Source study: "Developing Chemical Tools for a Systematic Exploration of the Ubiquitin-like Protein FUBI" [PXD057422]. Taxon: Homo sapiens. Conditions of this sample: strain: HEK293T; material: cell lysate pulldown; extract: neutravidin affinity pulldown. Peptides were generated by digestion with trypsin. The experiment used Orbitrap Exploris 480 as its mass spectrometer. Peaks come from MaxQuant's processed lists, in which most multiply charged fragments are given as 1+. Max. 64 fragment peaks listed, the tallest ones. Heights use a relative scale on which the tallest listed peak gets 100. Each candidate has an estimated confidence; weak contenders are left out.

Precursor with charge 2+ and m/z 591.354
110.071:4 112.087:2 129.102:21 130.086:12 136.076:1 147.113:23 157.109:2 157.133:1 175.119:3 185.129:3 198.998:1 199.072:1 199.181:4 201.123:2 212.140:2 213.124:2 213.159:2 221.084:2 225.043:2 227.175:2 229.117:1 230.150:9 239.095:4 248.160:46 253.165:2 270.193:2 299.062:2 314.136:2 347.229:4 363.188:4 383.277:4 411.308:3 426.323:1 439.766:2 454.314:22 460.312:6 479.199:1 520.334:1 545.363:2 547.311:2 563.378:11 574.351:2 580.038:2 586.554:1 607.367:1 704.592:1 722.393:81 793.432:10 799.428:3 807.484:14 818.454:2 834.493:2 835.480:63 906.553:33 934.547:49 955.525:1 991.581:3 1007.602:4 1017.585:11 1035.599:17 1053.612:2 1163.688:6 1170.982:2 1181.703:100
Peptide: IIRHSDLVTK
ID confidence: 0.99
Modified residues: none
Calculated monoisotopic mass: 1180.6928 Da
Matched intensity: 83%
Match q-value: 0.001
From protein: Acetyl-CoA carboxylase 1 (ACACA, Q13085)
Position in protein: 1426-1435
Protein's organism: Homo sapiens
Neutral mass: 1180.693 Da
Order not shown by the fragments: none
Explained peaks: {"H immonium": 110.071, "R-17 immonium": 112.087, "y1-18": 129.102, "y1-17": 130.086, "y1": 147.113, "a2": 199.181, "internal VT": 201.123, "internal LV": 213.159, "b2": 227.175, "internal DL": 229.117, "y2-18": 230.150, "y2": 248.160, "internal IR": 270.193, "y3": 347.229, "b3": 383.277, "y4": 460.312, "b4": 520.334, "b5": 607.367, "b6": 722.393, "y7": 799.428, "a7": 807.484, "b7-17": 818.454, "b7": 835.480, "a8": 906.553, "b8": 934.547, "y8": 955.525, "a9": 1007.602, "b9-18": 1017.585, "b9": 1035.599, "p": 1181.703}